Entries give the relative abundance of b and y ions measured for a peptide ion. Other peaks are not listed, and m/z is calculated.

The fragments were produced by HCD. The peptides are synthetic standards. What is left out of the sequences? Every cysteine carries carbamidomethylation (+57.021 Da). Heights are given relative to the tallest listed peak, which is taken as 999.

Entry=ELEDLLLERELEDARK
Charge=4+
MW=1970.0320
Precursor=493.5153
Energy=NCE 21
MZ,Relative,Annotation
187.629,30,y3++
243.134,30,b2
245.143,20,y4++
366.206,20,y6++
374.251,10,y3
382.535,70,y9+++
420.230,380,y10+++
457.925,579,y11+++
495.619,300,y12+++
508.778,20,y8++
533.962,989,y13+++
573.299,100,y9++
576.976,999,y14+++
600.288,20,b5
614.670,20,y15+++
618.321,30,y5
620.825,10,b10++
629.841,220,y10++
686.383,100,y11++
742.925,10,y12++

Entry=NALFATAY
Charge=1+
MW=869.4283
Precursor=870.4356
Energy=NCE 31
MZ,Relative,Annotation
182.081,50,y1
186.087,280,b2
253.118,60,y2
299.171,999,b3
354.166,50,y3
425.203,20,y4
446.240,200,b4
517.277,110,b5
618.325,50,b6
689.362,20,b7

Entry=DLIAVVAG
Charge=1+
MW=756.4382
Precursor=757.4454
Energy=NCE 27
MZ,Relative,Annotation
229.118,40,b2
246.145,20,y3
342.202,180,b3
345.213,40,y4
413.239,589,b4
416.250,40,y5
512.308,999,b5
611.376,639,b6
682.413,320,b7

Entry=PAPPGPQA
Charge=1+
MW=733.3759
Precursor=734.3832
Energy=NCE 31
MZ,Relative,Annotation
169.097,30,b2
315.166,40,y3
372.188,20,y4
420.224,10,b5
469.241,150,y5
566.293,999,y6
637.330,20,y7